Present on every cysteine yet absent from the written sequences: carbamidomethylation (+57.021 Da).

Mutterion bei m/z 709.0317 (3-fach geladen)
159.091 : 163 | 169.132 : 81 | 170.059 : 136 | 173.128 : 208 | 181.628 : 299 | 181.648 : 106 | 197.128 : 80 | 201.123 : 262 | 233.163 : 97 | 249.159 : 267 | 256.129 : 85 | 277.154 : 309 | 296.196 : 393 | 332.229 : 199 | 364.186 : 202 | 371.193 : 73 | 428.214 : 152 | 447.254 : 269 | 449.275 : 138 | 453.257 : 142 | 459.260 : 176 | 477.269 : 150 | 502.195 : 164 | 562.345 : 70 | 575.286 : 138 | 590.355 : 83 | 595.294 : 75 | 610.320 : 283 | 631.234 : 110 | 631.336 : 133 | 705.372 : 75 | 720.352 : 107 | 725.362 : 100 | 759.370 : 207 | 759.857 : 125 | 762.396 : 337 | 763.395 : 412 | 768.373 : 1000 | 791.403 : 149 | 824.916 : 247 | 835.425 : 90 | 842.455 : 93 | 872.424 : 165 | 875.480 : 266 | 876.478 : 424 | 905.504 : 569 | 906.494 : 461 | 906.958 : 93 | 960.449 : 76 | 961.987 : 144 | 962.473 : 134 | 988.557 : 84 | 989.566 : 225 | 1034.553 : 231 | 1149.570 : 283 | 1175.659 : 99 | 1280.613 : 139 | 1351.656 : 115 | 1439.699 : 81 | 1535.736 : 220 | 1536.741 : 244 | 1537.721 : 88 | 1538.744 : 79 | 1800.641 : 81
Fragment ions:
mz,ion
332.23,y3 +GKK
447.25,y4 +N(+0.98)
610.32,y5 +Y
905.50,y8 +PVV
453.26,y8++
1034.55,y9 +E
1149.57,y10 +D
575.29,y10++
1280.61,y11 +M
1351.66,y12 +A
1535.74,y14 +PS
768.37,y14++
824.92,y15++ +L
201.12,b2 +LS
477.27,b4 +IY
590.36,b5 +L
759.37,y14-H2O++
759.86,y14-NH3++
296.20,b3-H2O
459.26,b4-H2O
173.13,a2
449.28,a4
169.13,internal PV-CO
197.13,internal PV
249.16,internal IY-CO
256.13,internal PSA
277.15,internal IY
364.19,internal SIY
502.20,internal PSAMD
631.23,internal PSAMDE
1536.74,y14 iso1
Candidate sequences:
#1 LSIYLPSAMDEPVVYN(+0.98)GKK, 0.99
Mods: deamidation on N16 | Theoretical neutral mass: 2124.0813 Da | Share of listed intensity explained: 58% | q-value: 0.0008 | Protein: Protein disulfide-isomerase (PDI1, P17967) | Residues: 202-220 | Observed mass: 2124.073 Da | Stretches of unproven order: L1-S2, I3-Y4, P6-S7, P12-V14, G17-K19

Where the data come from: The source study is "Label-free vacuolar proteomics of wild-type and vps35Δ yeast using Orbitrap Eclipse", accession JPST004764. Derived from Saccharomyces cerevisiae. Experimental condition: strain: BY4741; material: isolated vacuoles; genotype: vps35 deletion; time: stationary phase. Proteins were proteolysed with trypsin. Instrument: Orbitrap Eclipse (fragmentation by HCD).